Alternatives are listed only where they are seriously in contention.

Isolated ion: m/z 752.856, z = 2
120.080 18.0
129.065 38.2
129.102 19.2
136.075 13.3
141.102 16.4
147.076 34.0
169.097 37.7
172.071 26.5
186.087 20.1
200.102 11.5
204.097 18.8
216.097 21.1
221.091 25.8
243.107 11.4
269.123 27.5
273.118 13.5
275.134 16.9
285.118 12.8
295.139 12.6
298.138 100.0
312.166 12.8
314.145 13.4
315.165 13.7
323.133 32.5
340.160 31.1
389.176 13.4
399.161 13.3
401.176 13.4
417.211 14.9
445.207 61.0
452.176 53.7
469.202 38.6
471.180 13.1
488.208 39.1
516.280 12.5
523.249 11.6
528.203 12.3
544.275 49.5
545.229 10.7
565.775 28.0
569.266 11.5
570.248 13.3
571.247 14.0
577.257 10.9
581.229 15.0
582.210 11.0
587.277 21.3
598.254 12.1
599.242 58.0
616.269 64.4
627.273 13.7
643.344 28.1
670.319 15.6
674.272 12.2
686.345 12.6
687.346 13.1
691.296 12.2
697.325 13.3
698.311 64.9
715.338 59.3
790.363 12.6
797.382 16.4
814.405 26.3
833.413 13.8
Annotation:
| m/z | ion |
|---|---|
| 147.076 | y2 +AG |
| 204.097 | y3 +G |
| 275.134 | y4 +A |
| 389.176 | y5 +N |
| 577.257 | y7 +TS |
| 691.296 | y8 +N |
| 790.363 | y9 +V |
| 172.071 | b2 +GN |
| 269.123 | b3 +P |
| 340.160 | b4 +A |
| 469.202 | b5 +E |
| 616.269 | b6 +F |
| 715.338 | b7 +V |
| 814.405 | b8 +V |
| 129.065 | y2-H2O |
| 186.087 | y3-H2O |
| 674.272 | y8-NH3 |
| 323.133 | b4-NH3 |
| 452.176 | b5-NH3 |
| 598.254 | b6-H2O |
| 599.242 | b6-NH3 |
| 697.325 | b7-H2O |
| 698.311 | b7-NH3 |
| 797.382 | b8-NH3 |
| 312.166 | a4 |
| 687.346 | a7 |
| 141.102 | internal-PA-CO |
| 169.097 | internal-PA |
| 200.102 | internal-AGA |
| 216.097 | internal-NT |
| 243.107 | internal-NAG |
| 273.118 | internal-SNA |
| 298.138 | internal-PAE |
| 314.145 | internal-NAGA |
| 315.165 | internal-VNT |
| 445.207 | internal-PAEF |
| 544.275 | internal-PAEFV |
| 643.344 | internal-PAEFVV |
| 120.080 | F immonium |
Possible sequences:
* GNPAEFVVNTSNAGAG, probability 0.99
PTMs: none | Molecular formula: C63H97N19O24 | Calculated mass: 1503.6954 Da | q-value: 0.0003 | Protein: Filamin-A (FLNA, P21333) | Observed mass: 1503.697 Da | Order taken from the database: G1-N2, T10-S11, A15-G16

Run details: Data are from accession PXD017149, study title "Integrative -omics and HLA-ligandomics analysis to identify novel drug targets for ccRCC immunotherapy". This one is from Homo sapiens. The peptides went into the measurement without being digested by a protease. Acquired on LTQ Orbitrap with HCD.